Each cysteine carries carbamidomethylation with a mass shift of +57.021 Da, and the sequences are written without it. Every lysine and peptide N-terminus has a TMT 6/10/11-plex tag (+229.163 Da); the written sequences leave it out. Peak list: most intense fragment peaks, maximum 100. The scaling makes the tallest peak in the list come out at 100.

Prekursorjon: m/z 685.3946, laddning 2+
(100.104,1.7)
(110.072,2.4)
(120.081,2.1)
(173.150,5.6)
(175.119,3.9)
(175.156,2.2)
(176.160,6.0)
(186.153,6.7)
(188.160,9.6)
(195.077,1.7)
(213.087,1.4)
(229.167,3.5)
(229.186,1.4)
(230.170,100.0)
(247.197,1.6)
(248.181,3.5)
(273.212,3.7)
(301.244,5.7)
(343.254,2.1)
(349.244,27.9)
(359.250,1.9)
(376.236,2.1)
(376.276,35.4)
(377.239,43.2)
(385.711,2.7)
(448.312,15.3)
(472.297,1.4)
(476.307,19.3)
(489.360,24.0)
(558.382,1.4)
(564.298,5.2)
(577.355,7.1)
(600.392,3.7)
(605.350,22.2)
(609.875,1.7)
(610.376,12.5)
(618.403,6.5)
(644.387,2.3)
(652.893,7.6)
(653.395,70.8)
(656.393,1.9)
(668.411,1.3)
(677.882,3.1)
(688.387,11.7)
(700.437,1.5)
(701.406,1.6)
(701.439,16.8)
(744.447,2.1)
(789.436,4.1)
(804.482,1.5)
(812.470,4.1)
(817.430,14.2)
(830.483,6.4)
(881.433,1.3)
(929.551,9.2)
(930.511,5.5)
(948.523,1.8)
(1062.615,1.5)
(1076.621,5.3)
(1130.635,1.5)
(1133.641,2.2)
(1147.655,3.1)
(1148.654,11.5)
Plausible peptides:
1. FVEM[Oxidation]EIK: 99%
PTMs: oxidation on M4 | Molecular formula: C57[13C]8H106N10[15N]2O17S | Calculated monoisotopic mass: 1368.7729 Da | Share of listed intensity explained: 75% | Backbone bonds with an ion: 6 of 6 | Observed mass: 1368.775 Da
Labelled peaks: whole tag 230.170, prec-CH4SO++ 653.395, b_1 377.239, y_1 376.276, a_1 349.244, y_2 489.360, b_3 605.350, b_2 476.307, y_4-CH4SO 701.439, a_2 448.312, b_5-CH4SO 817.430, b_4-CH4SO 688.387, y_6-CH4SO 929.551, a_3 577.355, y_3 618.403, y_5-CH4SO 830.483, b_6-CH4SO 930.511, y_3-H2O 600.392, F immonium 120.081, y_1-NH3 359.250, b_5 881.433

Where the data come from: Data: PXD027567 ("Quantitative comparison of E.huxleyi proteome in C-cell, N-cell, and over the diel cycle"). The sample was prepared from Emiliania huxleyi. Quantitative TMT proteomics of whole-cell Emiliania huxleyi proteome over a 24 hour light/dark cycle, and comparing calcifying C-cells with non-calcifying N-cells. The design samples time points across the diel cycle. Proteolytic enzyme: trypsin. Run on Q Exactive HF, fragmented with HCD.